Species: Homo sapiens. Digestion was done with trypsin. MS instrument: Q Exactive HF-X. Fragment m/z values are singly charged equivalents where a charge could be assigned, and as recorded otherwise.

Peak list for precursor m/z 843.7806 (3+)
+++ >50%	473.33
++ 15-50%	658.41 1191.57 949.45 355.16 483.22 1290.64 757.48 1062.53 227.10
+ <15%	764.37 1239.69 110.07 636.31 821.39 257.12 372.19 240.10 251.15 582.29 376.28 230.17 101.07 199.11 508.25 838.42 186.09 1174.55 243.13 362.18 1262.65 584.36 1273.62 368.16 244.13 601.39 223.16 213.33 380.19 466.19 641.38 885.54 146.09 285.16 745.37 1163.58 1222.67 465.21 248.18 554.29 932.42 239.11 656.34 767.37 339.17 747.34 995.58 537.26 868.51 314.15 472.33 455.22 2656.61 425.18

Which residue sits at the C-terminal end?
Lysine, written K.

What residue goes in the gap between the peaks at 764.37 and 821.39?
They sit 57.02 apart, and that matches glycine (G) (residue mass 57.02).

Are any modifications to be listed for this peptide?
Yes, a TMT 6/10/11-plex tag on K20.

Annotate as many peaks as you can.
- y_1, 376.28
- y_2, 473.33
- y_3, 601.39
- y_4, 658.41
- y_5, 757.48
- y_6, 885.54
- y_9, 1239.69
- b_2, 251.15
- b_3, 380.19
- b_4, 508.25
- b_5, 636.31
- b_6, 764.37
- b_7, 821.39
- b_8, 949.45
- b_9, 1062.53
- b_10, 1191.57
- b_11, 1290.64
- y_3-NH3, 584.36
- y_4-NH3, 641.38
- y_6-NH3, 868.51
- y_9-NH3, 1222.67
- b_3-H2O, 362.18
- b_6-NH3, 747.34
- b_8-NH3, 932.42
- b_10-NH3, 1174.55
- b_11-NH3, 1273.62
- a_2, 223.16
- a_10, 1163.58
- a_11, 1262.65
- internal QG, 186.09
- internal PE-CO, 199.11
- internal PE, 227.10
- internal LE, 243.13
- internal QQ, 257.12
- internal QVG, 285.16
- internal QQG, 314.15
- internal PEQ, 355.16
- internal PEQQ, 483.22
- internal PEQQV, 582.29
- imm. Q, 101.07
- imm. H, 110.07
- whole tag, 230.17

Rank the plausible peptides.
1. HLEQQQGQLEVPEQQVGQPK(+229.16), 0.99

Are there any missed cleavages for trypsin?
No missed sites.